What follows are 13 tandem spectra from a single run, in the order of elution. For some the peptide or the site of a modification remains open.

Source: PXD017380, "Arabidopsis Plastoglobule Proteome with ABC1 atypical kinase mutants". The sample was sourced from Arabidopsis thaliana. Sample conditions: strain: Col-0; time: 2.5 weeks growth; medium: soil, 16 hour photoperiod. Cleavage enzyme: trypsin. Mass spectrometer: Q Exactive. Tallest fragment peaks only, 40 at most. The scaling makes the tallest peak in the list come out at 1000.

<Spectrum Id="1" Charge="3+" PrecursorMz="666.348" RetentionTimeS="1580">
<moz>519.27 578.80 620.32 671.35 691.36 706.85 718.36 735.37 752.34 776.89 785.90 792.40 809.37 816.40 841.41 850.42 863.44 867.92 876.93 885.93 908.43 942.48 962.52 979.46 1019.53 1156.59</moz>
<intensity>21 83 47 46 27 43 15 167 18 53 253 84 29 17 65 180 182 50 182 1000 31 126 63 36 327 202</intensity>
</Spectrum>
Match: IIAETGAGQHGVATATVC(cam)AR(me)
Confidence: probable, 85%
Other possibilities: -
Backbone bonds with an ion: 15 of 19
Fragment assignments:
519.27 y4
620.32 y5 +T
691.36 y6 +A
792.40 y7 +T
863.44 y8 +A
962.52 y9 +V
1019.53 y10 +G
1156.59 y11 +H
578.80 y11²⁺
671.35 y13²⁺ +GQ
706.85 y14²⁺ +A
735.37 y15²⁺ +G
785.90 y16²⁺ +T
850.42 y17²⁺ +E
885.93 y18²⁺ +A
942.48 y19²⁺ +I
776.89 y16-H2O²⁺
841.41 y17-H2O²⁺
876.93 y18-H2O²⁺

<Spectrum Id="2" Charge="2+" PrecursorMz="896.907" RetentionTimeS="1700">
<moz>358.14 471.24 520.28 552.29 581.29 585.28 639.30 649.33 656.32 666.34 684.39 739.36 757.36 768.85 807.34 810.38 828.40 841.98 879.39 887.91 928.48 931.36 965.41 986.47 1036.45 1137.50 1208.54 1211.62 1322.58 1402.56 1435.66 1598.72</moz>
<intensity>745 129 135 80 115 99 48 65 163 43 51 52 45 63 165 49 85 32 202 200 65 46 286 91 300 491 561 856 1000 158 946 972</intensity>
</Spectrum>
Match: GHYLNATAGTC(cam)E(-h2o)EM(ox)IK
Confidence: outside chance, 30%
Other possibilities: GHYLNATAGTC(cam)E(-h2o)EM(ox)LK [outside chance, 30%]; GHYLNATAGTC(cam)EE(-h2o)M(ox)IK [outside chance, 30%]
Fragment assignments, assuming the first:
807.34 y6
965.41 y8 +GT
1036.45 y9 +A
1137.50 y10 +T
1208.54 y11 +A
1322.58 y12 +N
1435.66 y13 +L
1598.72 y14 +Y
471.24 b4
585.28 b5 +N
656.32 b6 +A
757.36 b7 +T
828.40 b8 +A
986.47 b10 +GT
639.30 b6-NH3
739.36 b7-H2O
810.38 b8-H2O
887.91 prec-H2O²⁺

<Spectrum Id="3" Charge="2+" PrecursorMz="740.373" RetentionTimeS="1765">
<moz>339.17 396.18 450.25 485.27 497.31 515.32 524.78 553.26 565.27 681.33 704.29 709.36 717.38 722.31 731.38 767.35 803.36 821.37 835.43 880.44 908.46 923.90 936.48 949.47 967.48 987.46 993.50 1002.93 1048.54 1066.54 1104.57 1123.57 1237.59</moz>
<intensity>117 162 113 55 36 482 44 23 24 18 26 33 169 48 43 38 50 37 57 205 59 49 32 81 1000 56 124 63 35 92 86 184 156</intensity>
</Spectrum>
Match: ELNGVSYSDPATVK
Confidence: secure, 99%
Other possibilities: -
Backbone bonds with an ion: 6 of 13; Source protein: Photosystem II CP47 reaction center protein (psbB, P56777); Taxon: Arabidopsis thaliana; Peptide ends: one end was not made by the enzyme
Fragment assignments:
515.32 y5
717.38 y7 +SD
880.44 y8 +Y
967.48 y9 +S
1066.54 y10 +V
1123.57 y11 +G
497.31 y5-H2O
949.47 y9-H2O
1048.54 y10-H2O
339.17 b3-H2O
396.18 b4-H2O
731.38 prec-H2O²⁺

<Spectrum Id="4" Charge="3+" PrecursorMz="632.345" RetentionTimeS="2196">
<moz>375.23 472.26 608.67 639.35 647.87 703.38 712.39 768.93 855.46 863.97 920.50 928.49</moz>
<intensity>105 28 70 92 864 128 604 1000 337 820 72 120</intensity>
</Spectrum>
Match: APW(kyn)LEPLRGPNGLDLSR
Confidence: uncertain, 40%
Other possibilities: -
Fragment assignments:
928.49 y9
647.87 y12²⁺ +PLR
712.39 y13²⁺ +E
768.93 y14²⁺ +L
863.97 y15²⁺ +W(kyn)
608.67 y16³⁺ +P
472.26 b4
703.38 b13²⁺
639.35 y12-NH3²⁺
855.46 y15-NH3²⁺

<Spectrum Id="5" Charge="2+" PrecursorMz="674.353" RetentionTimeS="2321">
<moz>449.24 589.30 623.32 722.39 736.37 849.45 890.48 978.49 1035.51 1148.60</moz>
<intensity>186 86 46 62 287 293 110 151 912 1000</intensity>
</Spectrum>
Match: AQLGEIFE(cam)LDR
Confidence: uncertain, 50%
Other possibilities: AQLGEIFELD(cam)R [outside chance, 25%]
Too few site-determining ions to place the modification firmly.
Fragment assignments, assuming the first:
589.30 y4
849.45 y6 +IF
978.49 y7 +E
1035.51 y8 +G
1148.60 y9 +L

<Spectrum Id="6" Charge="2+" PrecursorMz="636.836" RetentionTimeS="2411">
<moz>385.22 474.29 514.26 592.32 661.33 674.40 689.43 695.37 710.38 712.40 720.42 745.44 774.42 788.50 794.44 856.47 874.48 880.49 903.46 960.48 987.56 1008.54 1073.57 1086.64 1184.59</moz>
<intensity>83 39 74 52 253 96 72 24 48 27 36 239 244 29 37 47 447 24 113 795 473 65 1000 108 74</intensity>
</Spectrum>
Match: AQLGEIFELD(-h2o)R
Confidence: probable, 85%
Other possibilities: -
Backbone bonds with an ion: 7 of 10; Source protein: Photosystem II CP47 reaction center protein (psbB, P56777); Taxon: Arabidopsis thaliana
Fragment assignments:
385.22 y3 +LD(-h2o)R
514.26 y4 +E
661.33 y5 +F
774.42 y6 +I
903.46 y7 +E
960.48 y8 +G
1073.57 y9 +L
1184.59 y10-NH3
592.32 y10-H2O²⁺

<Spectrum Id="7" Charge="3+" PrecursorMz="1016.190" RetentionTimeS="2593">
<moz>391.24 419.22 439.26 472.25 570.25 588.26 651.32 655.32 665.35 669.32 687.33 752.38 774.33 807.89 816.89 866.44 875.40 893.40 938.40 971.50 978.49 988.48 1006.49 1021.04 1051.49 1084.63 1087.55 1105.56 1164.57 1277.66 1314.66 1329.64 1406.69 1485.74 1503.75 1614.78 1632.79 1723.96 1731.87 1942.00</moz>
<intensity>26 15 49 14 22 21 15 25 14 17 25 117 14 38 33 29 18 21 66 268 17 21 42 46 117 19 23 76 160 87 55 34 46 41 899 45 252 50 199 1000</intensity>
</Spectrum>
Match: YAAISQDSGLVPIVEPEILLD(-h2o)GEHDIDR
Confidence: outside chance, 25%
Other possibilities: YAAISQDSGLVPIVEPEILLDGE(-h2o)HDIDR [outside chance, 10%]
Too few site-determining ions to place the modification firmly.
Fragment assignments, assuming the first:
655.32 y5
938.40 y8 +D(-h2o)GE
1051.49 y9 +L
1164.57 y10 +L
1277.66 y11 +I
1406.69 y12 +E
1503.75 y13 +P
752.38 y13²⁺
1632.79 y14 +E
816.89 y14²⁺
1731.87 y15 +V
866.44 y15²⁺
1942.00 y17 +PI
971.50 y17²⁺
1021.04 y18²⁺ +V
1314.66 y24²⁺
893.40 b9
1006.49 b10 +L
1105.56 b11 +V
1485.74 y13-H2O
1614.78 y14-H2O
807.89 y14-H2O²⁺
875.40 b9-H2O
988.48 b10-H2O
1087.55 b11-H2O
978.49 a10
439.26 int(PIVE)

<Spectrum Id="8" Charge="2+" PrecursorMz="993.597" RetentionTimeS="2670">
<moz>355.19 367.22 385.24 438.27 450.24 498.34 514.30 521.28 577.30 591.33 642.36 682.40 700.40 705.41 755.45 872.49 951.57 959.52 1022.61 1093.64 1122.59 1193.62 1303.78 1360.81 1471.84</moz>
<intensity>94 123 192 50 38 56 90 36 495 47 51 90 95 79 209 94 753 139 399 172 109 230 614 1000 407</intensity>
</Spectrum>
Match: SLLALQGPLAAPVLQH(ox)LTK
Confidence: favoured, 70%
Other possibilities: -
Fragment assignments:
514.30 y4
642.36 y5 +Q
755.45 y6 +L
951.57 y8 +PV
1022.61 y9 +A
1093.64 y10 +A
1303.78 y12 +PL
1360.81 y13 +G
385.24 b4
1471.84 y14-NH3
438.27 int(PVLQ)
591.33 int(PVLQH(ox))

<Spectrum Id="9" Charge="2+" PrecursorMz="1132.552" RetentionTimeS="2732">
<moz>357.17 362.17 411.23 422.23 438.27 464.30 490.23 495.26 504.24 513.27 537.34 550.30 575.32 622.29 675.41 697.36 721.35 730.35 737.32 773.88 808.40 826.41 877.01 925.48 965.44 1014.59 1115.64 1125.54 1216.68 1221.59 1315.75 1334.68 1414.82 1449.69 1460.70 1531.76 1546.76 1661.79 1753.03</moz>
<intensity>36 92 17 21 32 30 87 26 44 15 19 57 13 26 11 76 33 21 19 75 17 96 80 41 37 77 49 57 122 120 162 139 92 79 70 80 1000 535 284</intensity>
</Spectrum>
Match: DVFAGIDPDLD(-h2o)AQVEFGAFQK
Confidence: probable, 85%
Other possibilities: -
Backbone bonds with an ion: 12 of 20; Source protein: Photosystem II CP47 reaction center protein (psbB, P56777); Taxon: Arabidopsis thaliana
Fragment assignments:
422.23 y3 +FQK
550.30 y5 +GA
697.36 y6 +F
826.41 y7 +E
925.48 y8 +V
1221.59 y11 +D(-h2o)AQ
1334.68 y12 +L
1449.69 y13 +D
1546.76 y14 +P
773.88 y14²⁺
1661.79 y15 +D
362.17 b3 +DVF
490.23 b5 +AG
808.40 y7-H2O
504.24 int(QVEF)
622.29 int(PDLD(-h2o)AQ)

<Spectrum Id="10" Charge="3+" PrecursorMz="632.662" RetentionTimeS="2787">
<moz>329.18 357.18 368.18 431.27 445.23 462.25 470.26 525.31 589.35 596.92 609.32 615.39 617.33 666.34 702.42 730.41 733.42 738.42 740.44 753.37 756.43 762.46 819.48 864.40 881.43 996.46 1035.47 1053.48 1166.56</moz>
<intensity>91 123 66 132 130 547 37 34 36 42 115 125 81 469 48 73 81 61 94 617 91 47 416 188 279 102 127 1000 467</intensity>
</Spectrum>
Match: GELGIFLIGDQSGFPW(kyn)R
Confidence: probable, 85%
Other possibilities: -
Backbone bonds with an ion: 11 of 16; Source protein: NAD(P)H-quinone oxidoreductase subunit H, chloroplastic (ndhH, P56753); Taxon: Arabidopsis thaliana
Fragment assignments:
462.25 y3 +PW(kyn)R
609.32 y4 +F
666.34 y5 +G
753.37 y6 +S
881.43 y7 +Q
996.46 y8 +D
1053.48 y9 +G
1166.56 y10 +I
357.18 b4
470.26 b5 +I
617.33 b6 +F
730.41 b7 +L
445.23 y3-NH3
864.40 y7-NH3
1035.47 y9-H2O
702.42 a7

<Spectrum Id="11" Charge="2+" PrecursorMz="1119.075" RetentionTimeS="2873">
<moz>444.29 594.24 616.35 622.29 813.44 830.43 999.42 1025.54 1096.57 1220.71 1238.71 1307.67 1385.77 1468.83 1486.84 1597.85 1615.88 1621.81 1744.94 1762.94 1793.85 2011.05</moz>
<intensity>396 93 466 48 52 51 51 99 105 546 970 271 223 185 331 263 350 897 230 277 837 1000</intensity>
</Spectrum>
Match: M(ox)PT(-h2o)FFETFPVVLVDGDGIVR
Confidence: outside chance, 20%
Other possibilities: M(ox)PTFFE(-h2o)TFPVVLVDGDGIVR [outside chance, 10%]
Too few site-determining ions to place the modification firmly.
Fragment assignments, assuming the first:
444.29 y4
616.35 y6 +GD
830.43 y8 +VD
1238.71 y12
1385.77 y13 +F
1486.84 y14 +T
1615.88 y15 +E
1762.94 y16 +F
999.42 b8
1621.81 b14
1793.85 b16 +GD
1220.71 y12-H2O
1468.83 y14-H2O
1597.85 y15-H2O
1744.94 y16-H2O

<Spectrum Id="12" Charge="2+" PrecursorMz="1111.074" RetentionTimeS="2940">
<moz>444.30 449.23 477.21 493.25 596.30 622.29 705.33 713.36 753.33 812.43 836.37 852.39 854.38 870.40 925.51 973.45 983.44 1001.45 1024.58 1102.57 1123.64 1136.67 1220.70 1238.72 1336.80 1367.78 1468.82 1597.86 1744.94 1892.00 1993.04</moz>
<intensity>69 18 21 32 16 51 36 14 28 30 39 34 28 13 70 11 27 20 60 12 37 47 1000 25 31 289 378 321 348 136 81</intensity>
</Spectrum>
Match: MPTFFETFPVVLVD(-h2o)GDGIVR
Confidence: uncertain, 45%
Other possibilities: MPTFFETFPVVLVDGD(-h2o)GIVR [uncertain, 45%]
Too few site-determining ions to place the modification firmly.
Source protein: Photosystem II CP47 reaction center protein (psbB, P56777); Taxon: Arabidopsis thaliana
Fragment assignments, assuming the first:
444.30 y4
713.36 y7 +D(-h2o)GD
812.43 y8 +V
925.51 y9 +L
1024.58 y10 +V
1123.64 y11 +V
1220.70 y12 +P
1367.78 y13 +F
1468.82 y14 +T
1597.86 y15 +E
1744.94 y16 +F
1892.00 y17 +F
1993.04 y18 +T
477.21 b4
753.33 b6 +FE
854.38 b7 +T
1001.45 b8 +F
836.37 b7-H2O
983.44 b8-H2O
973.45 a8
1102.57 prec-NH3²⁺
493.25 int(PTFF)
622.29 int(PTFFE)

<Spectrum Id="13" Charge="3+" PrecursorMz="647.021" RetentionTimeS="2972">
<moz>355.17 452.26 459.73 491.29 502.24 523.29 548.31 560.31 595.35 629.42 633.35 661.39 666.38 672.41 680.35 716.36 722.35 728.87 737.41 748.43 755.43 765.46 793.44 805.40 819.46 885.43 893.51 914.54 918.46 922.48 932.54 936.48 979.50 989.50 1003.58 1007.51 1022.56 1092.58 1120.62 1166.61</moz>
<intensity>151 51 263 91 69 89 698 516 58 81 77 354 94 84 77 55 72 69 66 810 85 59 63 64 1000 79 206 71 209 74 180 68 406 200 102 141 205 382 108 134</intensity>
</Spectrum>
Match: TTLTAALTM(diox)ALASIGSSVAK
Confidence: uncertain, 40%
Other possibilities: -
Fragment assignments:
491.29 y5
548.31 y6 +G
661.39 y7 +I
748.43 y8 +S
819.46 y9 +A
1003.58 y11 +AL
1166.61 y12 +M(diox)
936.48 b9
1007.51 b10 +A
914.54 y10-H2O
755.43 b8-H2O
918.46 b9-H2O
989.50 b10-H2O